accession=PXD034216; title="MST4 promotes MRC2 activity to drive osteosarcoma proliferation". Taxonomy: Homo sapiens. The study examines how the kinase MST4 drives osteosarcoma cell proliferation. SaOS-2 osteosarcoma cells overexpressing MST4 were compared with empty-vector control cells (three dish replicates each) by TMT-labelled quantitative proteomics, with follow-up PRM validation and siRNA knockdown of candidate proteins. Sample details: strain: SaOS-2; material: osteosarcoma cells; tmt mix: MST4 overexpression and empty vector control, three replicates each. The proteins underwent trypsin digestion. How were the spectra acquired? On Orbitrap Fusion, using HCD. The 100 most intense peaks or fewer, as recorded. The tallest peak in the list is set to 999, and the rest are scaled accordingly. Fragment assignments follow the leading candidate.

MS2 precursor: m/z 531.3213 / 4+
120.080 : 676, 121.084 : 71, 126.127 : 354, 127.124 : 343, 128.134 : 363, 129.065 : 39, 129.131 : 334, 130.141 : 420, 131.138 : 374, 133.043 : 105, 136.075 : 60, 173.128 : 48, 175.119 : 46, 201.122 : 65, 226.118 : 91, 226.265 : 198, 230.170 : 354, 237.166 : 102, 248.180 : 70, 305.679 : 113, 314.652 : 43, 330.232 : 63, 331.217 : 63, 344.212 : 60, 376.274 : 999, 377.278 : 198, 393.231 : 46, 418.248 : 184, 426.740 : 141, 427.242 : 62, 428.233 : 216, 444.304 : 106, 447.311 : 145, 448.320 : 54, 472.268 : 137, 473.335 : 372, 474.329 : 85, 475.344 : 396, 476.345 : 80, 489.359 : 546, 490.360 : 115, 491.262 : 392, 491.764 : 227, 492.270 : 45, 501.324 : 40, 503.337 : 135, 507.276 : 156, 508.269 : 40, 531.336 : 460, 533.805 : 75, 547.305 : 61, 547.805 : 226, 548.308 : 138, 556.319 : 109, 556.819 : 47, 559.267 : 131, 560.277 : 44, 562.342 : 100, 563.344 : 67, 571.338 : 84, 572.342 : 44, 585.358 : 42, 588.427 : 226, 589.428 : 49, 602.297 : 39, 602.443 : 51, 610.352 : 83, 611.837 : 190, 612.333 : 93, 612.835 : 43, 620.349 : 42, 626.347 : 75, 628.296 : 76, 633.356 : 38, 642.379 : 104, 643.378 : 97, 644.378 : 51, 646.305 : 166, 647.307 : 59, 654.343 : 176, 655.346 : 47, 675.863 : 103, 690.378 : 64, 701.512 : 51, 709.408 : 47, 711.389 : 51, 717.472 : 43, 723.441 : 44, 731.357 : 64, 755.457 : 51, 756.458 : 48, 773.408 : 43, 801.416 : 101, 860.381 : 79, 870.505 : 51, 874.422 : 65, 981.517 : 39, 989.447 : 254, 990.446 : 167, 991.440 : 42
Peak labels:
mz,ion
376.27,y1
475.34,y2
588.43,y3
701.51,y4
610.35,b3
305.68,b3^2+
723.44,b4
426.74,b5^2+
981.52,b6
491.26,b6^2+
547.81,b7^2+
611.84,b8^2+
675.86,b9^2+
711.39,b10^2+
230.17,whole tag
126.13,reporter ion
127.12,reporter ion
128.13,reporter ion
129.13,reporter ion
130.14,reporter ion
131.14,reporter ion
377.28,y1 iso1
427.24,b5^2+ iso1
476.35,y2 iso1
491.76,b6^2+ iso1
492.27,b6^2+ iso2
548.31,b7^2+ iso1
589.43,y3 iso1
612.33,b8^2+ iso1
612.84,b8^2+ iso2
Likeliest peptide: DK[TMT6plex]HIEELQQALIVK[TMT6plex] [99%]
Chemical formula: C90[13C]8H166N22[15N]2O27
Theoretical neutral mass: 2121.2563 Da
Mass error: -0.1 ppm
Cleavages seen: 11 of 13
Protein match: Structural maintenance of chromosomes protein 5 (SMC5, Q8IY18)
Protein positions: 349-362
Organism: Homo sapiens
Observed mass: 2121.256 Da